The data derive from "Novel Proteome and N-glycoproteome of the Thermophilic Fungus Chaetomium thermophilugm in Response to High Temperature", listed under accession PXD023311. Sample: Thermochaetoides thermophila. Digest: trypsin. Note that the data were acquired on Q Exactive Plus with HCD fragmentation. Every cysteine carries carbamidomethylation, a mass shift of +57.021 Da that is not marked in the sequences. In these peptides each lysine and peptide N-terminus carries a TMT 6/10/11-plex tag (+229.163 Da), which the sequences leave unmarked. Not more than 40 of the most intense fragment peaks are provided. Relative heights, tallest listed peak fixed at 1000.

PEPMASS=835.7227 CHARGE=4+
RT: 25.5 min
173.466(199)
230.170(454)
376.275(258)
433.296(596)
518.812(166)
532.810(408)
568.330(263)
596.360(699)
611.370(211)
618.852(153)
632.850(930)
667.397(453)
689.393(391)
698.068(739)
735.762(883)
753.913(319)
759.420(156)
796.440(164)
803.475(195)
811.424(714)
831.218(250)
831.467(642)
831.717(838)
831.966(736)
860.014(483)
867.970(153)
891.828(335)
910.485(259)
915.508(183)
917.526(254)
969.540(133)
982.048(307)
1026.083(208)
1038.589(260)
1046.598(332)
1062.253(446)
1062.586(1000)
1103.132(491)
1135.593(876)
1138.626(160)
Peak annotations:
whole tag	230.17
y1	376.28
y2	433.30
b5++	532.81
b6++	568.33
y3	596.36
b7++	632.85
y4	667.40
b8++	689.39
b12+++	698.07
b13+++	735.76
b9++	753.91
y17+++	759.42
y5	796.44
y11++	803.48
b10++	811.42
parent-H2O++++	831.22
parent-NH3++++	831.47
parent-NH3++++ M+1	831.72
parent-NH3++++ M+2	831.97
y12++	860.01
b11++	867.97
b18+++	891.83
y6	910.49
b19+++	915.51
y13++	917.53
y14++	982.05
y15++	1038.59
b12++	1046.60
b13++	1103.13
y9	1135.59
y17++	1138.63
Proposed peptide: KSFNEAELEDLKLPGANEAYGK [near certain]
Formula: C139[13C]16H247N31[15N]4O45
Calculated mass: 3338.8533 Da
Error: +2.5 ppm
Matched intensity: 85%
Backbone bonds with an ion: 15 of 21
Neutral mass: 3338.862 Da
Order taken from the database: K1-E5, P14-A16